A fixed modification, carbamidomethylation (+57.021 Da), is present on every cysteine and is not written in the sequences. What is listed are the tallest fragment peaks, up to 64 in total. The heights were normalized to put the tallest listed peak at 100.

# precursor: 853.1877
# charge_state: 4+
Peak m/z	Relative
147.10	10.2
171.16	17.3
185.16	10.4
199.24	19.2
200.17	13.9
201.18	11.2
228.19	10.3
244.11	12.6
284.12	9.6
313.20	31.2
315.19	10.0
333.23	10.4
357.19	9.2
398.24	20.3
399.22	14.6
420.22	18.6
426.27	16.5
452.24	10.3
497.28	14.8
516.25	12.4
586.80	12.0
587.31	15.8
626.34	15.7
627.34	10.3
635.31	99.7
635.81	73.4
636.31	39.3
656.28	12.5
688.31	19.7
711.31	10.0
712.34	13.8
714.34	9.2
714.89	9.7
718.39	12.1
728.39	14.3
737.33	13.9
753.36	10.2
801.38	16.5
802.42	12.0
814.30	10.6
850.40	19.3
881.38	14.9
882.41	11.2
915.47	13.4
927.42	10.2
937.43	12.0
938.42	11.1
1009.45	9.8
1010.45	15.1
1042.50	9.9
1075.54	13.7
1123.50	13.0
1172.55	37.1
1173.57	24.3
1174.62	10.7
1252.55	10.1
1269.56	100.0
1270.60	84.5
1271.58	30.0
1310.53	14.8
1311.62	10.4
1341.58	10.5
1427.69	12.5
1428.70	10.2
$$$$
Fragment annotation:
mz,ion
1269.56,y11
635.31,y11^2+
1270.60,y11 iso1
1172.55,y10
313.20,b3
1173.57,y10 iso1
398.24,a4
199.24,b2
420.22,y3
171.16,a2
426.27,b4
626.34,b6
1010.45,b10-NH3
881.38,y7
1310.53,b13-H2O
497.28,b5
728.39,y20^3+
1075.54,y9
1427.69,y13
516.25,y4-NH3
718.39,y6
586.80,y10^2+
333.23,y2
147.10,y1
1428.70,y13 iso1
1252.55,y11-NH3
315.19,y2-H2O
1009.45,b10-H2O
714.34,y13^2+
Candidates, best first: {"VVNLAEGNETAETILVSEISAPPGHYNAISWK": 0.90}
Modifications: none
Formula: C152H237N39O50
Backbone bonds with an ion: 15 of 31
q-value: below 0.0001
Protein: DUF4382 domain-containing protein (Tery_2785, Q110V8)
Protein positions: 113-144
Measured neutral mass: 3408.722 Da
Residues whose order the peaks leave open: G7-E12, T13-I19, S20-A21, G24-H25, N27-I29

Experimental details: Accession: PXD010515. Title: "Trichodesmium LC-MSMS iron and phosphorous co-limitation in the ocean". The biological material was derived from Trichodesmium erythraeum IMS101. Experimental condition: strain: IMS101. Proteins were digested with trypsin. Data were collected on Orbitrap Fusion. Fragment masses are of low resolution, good to about 0.5 m/z.